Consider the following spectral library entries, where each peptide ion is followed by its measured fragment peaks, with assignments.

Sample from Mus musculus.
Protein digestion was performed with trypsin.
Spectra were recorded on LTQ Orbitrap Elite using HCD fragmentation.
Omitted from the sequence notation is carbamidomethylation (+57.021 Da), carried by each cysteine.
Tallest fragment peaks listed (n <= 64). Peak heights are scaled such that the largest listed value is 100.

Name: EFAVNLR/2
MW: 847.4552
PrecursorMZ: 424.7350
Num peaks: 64
120.081 30 immonium F
129.103 13
130.087 3
136.076 11
140.071 4
143.118 17 int AV-CO
147.113 5
157.134 2
158.093 3 y1-NH3
168.066 2
171.113 6 int AV
175.119 28 y1
178.284 4
185.092 3
186.092 6
187.144 2
191.118 3 int FA-CO
197.129 2
199.181 2
200.140 5 int NL-CO
203.103 10
204.103 3
213.087 2
214.120 2 int VN
219.113 2 int FA
223.156 2
228.135 3 int NL
231.113 50
249.124 38 a2
249.160 8
251.157 3
259.108 10 b2-H2O
259.177 2
271.177 5 y2-NH3
274.188 8
277.119 6 b2
277.155 2
285.157 4 int AVN
286.680 2 y5 2+
288.204 15 y2
302.150 7
303.215 2
330.146 11 b3-H2O
368.195 2
385.220 12 y3-NH3
401.219 4
402.246 92 y3
404.262 18
410.732 3
413.215 5
484.289 4 y4-NH3
501.315 58 y4
512.284 4
517.346 14
546.301 2
555.325 3 y5-NH3
572.352 100 y5
606.335 2
630.431 4
701.466 3
719.418 6 y6
736.397 4
748.365 2
766.374 2
Assignment confidence: 0.99

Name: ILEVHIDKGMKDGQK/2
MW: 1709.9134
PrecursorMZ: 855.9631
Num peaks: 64
129.102 60 y1-H2O
130.086 11 y1-NH3
147.113 30 y1
175.119 32
178.133 11
178.291 43
199.180 66 a2
223.155 20 int HI-CO
227.175 95 b2
237.134 28 int VH
243.134 11 int LE
251.150 15 int HI
332.193 70 y3
342.202 15 int LEV
348.165 12 int EVH-H2O
356.218 100 b3
366.177 40 int EVH
447.220 45 y4
455.283 12 b4
479.260 12 int LEVH
547.326 11
560.291 18 y10 2+
564.350 48 a5
564.776 11
575.317 27 y5
592.345 68 b5
620.315 13 y11-NH3 2+
628.823 69 y11 2+
661.841 11
662.338 13
669.845 22 y12-NH3 2+
678.358 30 y12 2+
678.860 40 y12 2+ 13C
705.429 29 b6
717.354 15
725.367 11
734.370 13 y13-NH3 2+
742.880 38 y13 2+
745.375 13
763.378 56 y7
774.400 12 b14-NH3 2+
782.906 25 b14 2+
783.409 35 b14 2+ 13C
791.915 16
792.420 20
799.419 27 y14 2+
800.409 11
820.453 27 b7
846.942 31
847.450 66 p-NH3 2+
848.432 19
891.469 57 y8
925.458 16
989.473 18 y9-NH3
1006.496 85 y9
1029.517 14
1047.551 12
1119.579 60 y10
1175.592 13
1256.634 62 y11
1265.693 11
1355.706 11 y12
1356.681 15
1379.732 17 b12
Assignment confidence: 0.99